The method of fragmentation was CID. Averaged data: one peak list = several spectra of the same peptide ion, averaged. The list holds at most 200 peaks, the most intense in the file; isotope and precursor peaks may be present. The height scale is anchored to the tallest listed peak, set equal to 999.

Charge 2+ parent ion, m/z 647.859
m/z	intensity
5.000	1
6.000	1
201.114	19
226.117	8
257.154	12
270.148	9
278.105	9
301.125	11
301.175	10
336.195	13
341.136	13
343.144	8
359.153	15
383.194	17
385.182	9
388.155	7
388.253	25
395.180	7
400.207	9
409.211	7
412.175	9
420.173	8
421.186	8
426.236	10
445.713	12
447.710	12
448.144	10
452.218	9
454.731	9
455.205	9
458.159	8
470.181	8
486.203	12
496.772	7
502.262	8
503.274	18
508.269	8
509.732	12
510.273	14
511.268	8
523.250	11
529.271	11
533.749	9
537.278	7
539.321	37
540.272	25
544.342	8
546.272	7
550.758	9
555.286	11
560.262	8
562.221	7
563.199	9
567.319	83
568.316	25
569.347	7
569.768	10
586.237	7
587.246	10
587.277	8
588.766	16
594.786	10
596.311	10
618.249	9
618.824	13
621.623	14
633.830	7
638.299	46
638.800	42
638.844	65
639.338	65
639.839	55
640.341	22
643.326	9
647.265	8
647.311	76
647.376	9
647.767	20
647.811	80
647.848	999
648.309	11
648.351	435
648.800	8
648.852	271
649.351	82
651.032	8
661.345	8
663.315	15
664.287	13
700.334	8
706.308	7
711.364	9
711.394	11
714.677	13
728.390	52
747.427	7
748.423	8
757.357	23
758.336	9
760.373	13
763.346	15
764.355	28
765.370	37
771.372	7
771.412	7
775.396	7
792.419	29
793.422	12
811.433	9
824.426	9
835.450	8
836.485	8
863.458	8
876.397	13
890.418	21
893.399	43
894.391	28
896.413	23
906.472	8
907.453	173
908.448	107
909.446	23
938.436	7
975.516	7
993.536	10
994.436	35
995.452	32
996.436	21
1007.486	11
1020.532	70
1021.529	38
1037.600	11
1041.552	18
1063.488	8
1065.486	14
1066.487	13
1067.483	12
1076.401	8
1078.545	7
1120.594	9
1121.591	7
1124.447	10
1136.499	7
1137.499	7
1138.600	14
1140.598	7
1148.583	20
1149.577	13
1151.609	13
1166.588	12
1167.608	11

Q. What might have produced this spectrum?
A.
1. RPEALPQDLQK - 0.99

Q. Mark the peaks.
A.
  647.848 prec++
  648.351 prec++ 13C
  648.852 prec++ 13C2
  907.453 b8
  908.448 b8 13C
  567.319 b5
  649.351 prec++ 13C3
  1020.532 b9
  638.844 prec-H2O++
  639.338 prec-H2O++ 13C
  639.839 prec-H2O++ 13C2
  728.390 y6
  1021.529 b9 13C
  539.321 a5
  792.419 b7
  388.253 y3
  568.316 b5 13C
  909.446 b8 13C2
  640.341 prec-H2O++ 13C3
  890.418 b8-NH3
  1148.583 b10
  503.274 y4
  1041.552 y9
  383.194 b3
  1138.600 y10
  1149.577 b10 13C
  341.136 internal-PQD
  445.713 b8-NH3++
  793.422 b7 13C
  257.154 y2-H2O
  1120.594 y10-H2O
  711.364 y6-NH3
  824.426 y7-NH3
  508.269 internal-PEALP
  502.262 b9-NH3++
  1121.591 y10-H2O 13C
  775.396 b7-NH3

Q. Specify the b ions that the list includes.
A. b3, b5, b7, b8, b9 and b10.